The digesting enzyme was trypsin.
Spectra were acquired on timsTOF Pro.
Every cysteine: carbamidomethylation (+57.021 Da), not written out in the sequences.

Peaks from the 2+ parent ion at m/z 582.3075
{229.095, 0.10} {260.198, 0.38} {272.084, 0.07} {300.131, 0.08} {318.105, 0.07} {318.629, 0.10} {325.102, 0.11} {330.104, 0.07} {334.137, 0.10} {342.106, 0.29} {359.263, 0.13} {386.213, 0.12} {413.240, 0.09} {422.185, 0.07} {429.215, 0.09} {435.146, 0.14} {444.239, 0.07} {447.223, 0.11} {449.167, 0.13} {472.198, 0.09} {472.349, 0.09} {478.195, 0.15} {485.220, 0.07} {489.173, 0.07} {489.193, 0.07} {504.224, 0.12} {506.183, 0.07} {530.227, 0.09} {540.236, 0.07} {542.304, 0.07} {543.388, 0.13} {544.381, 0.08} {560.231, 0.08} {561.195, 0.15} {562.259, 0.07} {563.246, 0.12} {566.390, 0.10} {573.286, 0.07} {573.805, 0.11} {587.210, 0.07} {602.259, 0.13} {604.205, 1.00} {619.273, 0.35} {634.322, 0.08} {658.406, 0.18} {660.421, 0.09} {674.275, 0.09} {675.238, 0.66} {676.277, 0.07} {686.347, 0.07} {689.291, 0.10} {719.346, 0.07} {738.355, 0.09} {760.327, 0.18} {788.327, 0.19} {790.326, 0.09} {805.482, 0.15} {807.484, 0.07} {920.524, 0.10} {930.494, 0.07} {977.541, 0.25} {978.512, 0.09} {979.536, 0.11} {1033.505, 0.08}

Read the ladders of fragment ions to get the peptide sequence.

Taking the precursor at m/z 582.3075 with its charge of 2+, we get a neutral mass of 1162.600 Da.

The y series is read from the C-terminus and starts from water plus a proton (19.018):
y2 260.198: +241.180 = tentatively K + L/I, order unknown
y3 359.263: +99.065 = V
y4 472.349: +113.086 = L/I
y5 543.388: +71.039 = A
y6 658.406: +115.018 = D
y7 805.482: +147.076 = F
y8 920.524: +115.042 = D
y9 977.541: +57.017 = G
Intact peptide (MH+) less the final y ion: 186.07 = W

From these steps alone: WGDFDALV{241.180}. Mass does not tell L from I, so L stands for either.

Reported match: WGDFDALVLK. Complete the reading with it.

- LK: calculated 241.179, observed 241.180
Peptide mass: 1162.602 Da (calculated).

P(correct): 0.99
Matched peaks: 260.198 = y2, 359.263 = y3, 472.349 = y4, 543.388 = y5, 573.805 = precursor-17^2, 658.406 = y6, 805.482 = y7, 920.524 = y8, 977.541 = y9